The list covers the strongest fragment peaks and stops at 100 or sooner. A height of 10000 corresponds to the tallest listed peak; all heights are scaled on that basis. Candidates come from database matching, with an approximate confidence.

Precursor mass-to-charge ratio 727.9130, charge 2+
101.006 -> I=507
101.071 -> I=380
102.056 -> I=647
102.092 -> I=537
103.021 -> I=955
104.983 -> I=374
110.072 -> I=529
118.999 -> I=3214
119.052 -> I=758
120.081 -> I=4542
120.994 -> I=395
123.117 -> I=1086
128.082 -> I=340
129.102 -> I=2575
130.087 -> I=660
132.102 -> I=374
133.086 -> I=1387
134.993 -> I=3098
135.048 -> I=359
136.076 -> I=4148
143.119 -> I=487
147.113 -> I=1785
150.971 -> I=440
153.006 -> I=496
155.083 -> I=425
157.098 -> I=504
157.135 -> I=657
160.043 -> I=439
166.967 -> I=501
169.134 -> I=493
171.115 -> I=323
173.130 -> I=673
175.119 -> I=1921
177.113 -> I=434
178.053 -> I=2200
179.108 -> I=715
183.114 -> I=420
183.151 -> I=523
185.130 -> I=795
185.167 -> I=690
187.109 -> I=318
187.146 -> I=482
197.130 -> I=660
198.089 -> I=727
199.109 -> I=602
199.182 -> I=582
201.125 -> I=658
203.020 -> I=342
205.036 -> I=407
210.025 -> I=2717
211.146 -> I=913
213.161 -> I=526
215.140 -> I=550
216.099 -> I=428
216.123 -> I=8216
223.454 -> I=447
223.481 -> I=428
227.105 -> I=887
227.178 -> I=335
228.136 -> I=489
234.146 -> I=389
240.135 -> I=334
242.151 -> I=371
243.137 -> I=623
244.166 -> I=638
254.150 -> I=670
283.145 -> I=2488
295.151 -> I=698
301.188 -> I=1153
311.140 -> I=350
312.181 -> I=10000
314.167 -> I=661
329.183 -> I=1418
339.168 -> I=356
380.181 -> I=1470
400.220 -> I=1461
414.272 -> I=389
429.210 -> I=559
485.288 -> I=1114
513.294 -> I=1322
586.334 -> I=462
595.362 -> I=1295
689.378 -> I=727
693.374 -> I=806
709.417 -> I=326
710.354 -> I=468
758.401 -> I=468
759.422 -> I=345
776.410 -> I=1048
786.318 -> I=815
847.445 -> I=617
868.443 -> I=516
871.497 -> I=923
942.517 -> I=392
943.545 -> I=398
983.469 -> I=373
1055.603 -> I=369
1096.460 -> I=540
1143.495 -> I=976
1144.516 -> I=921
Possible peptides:
1. (carb)-TALALAISQELGPK: 40%
Observed mass: 1453.811 Da
Fragment matches: 101.071: imm. Q, 102.056: imm. E, 129.102: y1-H2O+, 130.087: y1-NH3+, 147.113: y1+, 198.089: b2-H2O+, 216.099: b2+, 244.166: y2+, 301.188: y3+, 329.183: b3+, 400.220: b4+, 414.272: y4+, 513.294: b5+, 758.401: y7+, 871.497: y8+, 942.517: y9+, 1055.603: y10+

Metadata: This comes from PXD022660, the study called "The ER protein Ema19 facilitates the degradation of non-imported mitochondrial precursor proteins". Species in the dataset: Chlamydomonas reinhardtii and Saccharomyces cerevisiae. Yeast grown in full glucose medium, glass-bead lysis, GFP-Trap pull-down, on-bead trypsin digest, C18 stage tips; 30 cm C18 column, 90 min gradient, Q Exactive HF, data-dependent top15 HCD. Conditions of this sample: material: cell lysate; medium: full medium with 2% glucose; extract: GFP-Trap co-immunoprecipitation, on-bead tryptic digest. Peptides were produced with trypsin as the protease. The experiment used Q Exactive HF as its mass spectrometer. Note that fragments of known charge are reported as if singly charged.